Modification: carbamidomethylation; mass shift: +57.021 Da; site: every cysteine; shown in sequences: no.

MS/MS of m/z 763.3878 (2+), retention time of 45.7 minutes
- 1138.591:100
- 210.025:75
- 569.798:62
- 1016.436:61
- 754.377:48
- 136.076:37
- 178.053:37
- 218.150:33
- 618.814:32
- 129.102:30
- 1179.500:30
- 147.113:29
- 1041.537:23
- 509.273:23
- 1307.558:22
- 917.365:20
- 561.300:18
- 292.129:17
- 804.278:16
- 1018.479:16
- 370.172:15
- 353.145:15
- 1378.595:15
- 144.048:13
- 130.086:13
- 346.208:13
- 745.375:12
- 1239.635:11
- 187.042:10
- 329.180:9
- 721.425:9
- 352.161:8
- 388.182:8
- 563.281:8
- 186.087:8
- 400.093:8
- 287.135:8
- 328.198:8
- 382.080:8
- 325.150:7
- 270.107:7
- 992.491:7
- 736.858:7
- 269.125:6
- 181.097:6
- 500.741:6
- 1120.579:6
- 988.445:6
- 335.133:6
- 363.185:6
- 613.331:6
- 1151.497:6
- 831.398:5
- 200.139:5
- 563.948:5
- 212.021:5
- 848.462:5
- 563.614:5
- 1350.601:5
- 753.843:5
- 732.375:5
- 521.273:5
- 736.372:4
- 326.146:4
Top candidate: QGTTPPIW(diox)HLTDK
Assignment confidence: probable
Runners-up: none found
Modifications: dioxidation on W8; Calculated mass: 1524.7573 Da; Precursor mass error: +2.5 ppm; Intensity explained: 37%; Bond coverage: 8 of 12; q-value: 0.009; Source protein: Double-stranded RNA-specific adenosine deaminase (ADAR, P55265); Taxon: Homo sapiens
Peak identities: {"147.11": "y1", "363.19": "y3", "613.33": "y5", "831.40": "y6", "1041.54": "y8", "521.27": "y8++", "1138.59": "y9", "569.80": "y9++", "1239.64": "y10", "186.09": "b2", "287.14": "b3", "388.18": "b4", "129.10": "y1-H2O", "130.09": "y1-NH3", "1120.58": "y9-H2O", "269.13": "b3-H2O", "270.11": "b3-NH3", "370.17": "b4-H2O", "754.38": "p-H2O++"}

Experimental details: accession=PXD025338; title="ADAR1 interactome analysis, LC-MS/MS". The sample originates from Homo sapiens. Sample details: strain: HEK-293T; material: cells. Enzyme: trypsin. Spectra were recorded on Q Exactive using HCD fragmentation.